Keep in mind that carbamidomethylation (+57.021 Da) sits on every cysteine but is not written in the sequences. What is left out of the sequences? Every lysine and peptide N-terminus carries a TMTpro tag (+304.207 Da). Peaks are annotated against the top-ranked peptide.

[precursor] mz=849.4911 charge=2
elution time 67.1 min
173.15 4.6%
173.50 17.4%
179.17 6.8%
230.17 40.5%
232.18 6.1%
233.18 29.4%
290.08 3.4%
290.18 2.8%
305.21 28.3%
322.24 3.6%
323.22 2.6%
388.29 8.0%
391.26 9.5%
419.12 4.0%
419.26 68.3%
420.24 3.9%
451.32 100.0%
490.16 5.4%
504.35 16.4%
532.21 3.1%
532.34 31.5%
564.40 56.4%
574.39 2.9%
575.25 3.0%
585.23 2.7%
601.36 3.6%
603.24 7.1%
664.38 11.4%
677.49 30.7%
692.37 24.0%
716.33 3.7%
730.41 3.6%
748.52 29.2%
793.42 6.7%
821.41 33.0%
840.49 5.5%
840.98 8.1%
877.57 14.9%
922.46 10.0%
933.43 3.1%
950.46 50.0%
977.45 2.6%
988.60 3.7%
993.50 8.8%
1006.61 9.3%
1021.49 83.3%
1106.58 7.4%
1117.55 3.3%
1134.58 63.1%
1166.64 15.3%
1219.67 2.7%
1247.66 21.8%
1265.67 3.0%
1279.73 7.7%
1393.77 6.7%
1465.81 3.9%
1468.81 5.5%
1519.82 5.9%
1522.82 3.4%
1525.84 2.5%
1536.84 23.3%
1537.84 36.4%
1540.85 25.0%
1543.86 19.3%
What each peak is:
451.32,y1
564.40,y2
677.49,y3
748.52,y4
877.57,y5
1006.61,y6
1166.64,y7
1279.73,y8
419.26,b1
532.34,b2
692.37,b3
821.41,b4
950.46,b5
1021.49,b6
1134.58,b7
1247.66,b8
988.60,y6-H2O
933.43,b5-NH3
1117.55,b7-NH3
391.26,a1
504.35,a2
664.38,a3
793.42,a4
922.46,a5
993.50,a6
1106.58,a7
1219.67,a8
840.49,parent-H2O^2
840.98,parent-NH3^2
290.08,internal-CE
419.12,internal-CEE
490.16,internal-CEEA
532.21,internal-LCEE
305.21,tag ion
Assignment: NLCEEALLK (confident)
PTMs: only the fixed ones | Calculated mass: 1696.9679 Da | Precursor error: -0.1 ppm | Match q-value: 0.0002 | Source protein: Armadillo repeat-containing protein 1 (Armc1, A0A9K3Y717) | Protein positions: 159-167 | Observed mass: 1696.968 Da | Order taken from the database: none

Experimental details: This one is from Rattus norvegicus. Sample details: material: whole brain. Protease: trypsin. Measured on Orbitrap Fusion (HCD).